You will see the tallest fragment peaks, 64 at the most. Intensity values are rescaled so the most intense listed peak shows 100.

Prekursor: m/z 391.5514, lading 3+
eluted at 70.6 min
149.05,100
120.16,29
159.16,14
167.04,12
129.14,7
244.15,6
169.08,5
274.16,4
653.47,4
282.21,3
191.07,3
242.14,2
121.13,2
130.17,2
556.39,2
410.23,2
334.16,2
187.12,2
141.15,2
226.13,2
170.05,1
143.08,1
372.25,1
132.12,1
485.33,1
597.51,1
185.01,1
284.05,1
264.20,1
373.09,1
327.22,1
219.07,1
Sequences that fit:
1) FADWPALKPK - 0.99
Molecular formula: C58H85N13O13
Monoisotopic mass: 1171.6390 Da
Error: -5.6 ppm
Intensity explained: 30%
Bond coverage: 3 of 9
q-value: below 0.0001
Stretches of unproven order: F1-W4, A6-K8, P9-K10
Identified fragments: imm F (120.16), y1-H2O (129.14), imm W (159.16), a2 (191.07), y2 (244.15), y5 (556.39), y6 (653.47)

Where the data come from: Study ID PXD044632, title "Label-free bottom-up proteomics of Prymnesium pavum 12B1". Organism of origin: Prymnesium parvum. Experimental condition: strain: 12B1; material: lyophilized cell pellet; extract: tryptic peptides (urea/SDS lysate). Proteolysis: trypsin. The measurements used Orbitrap Fusion as the mass spectrometer and HCD for fragmentation. Low-resolution MS/MS; allow 0.5 m/z on fragment masses.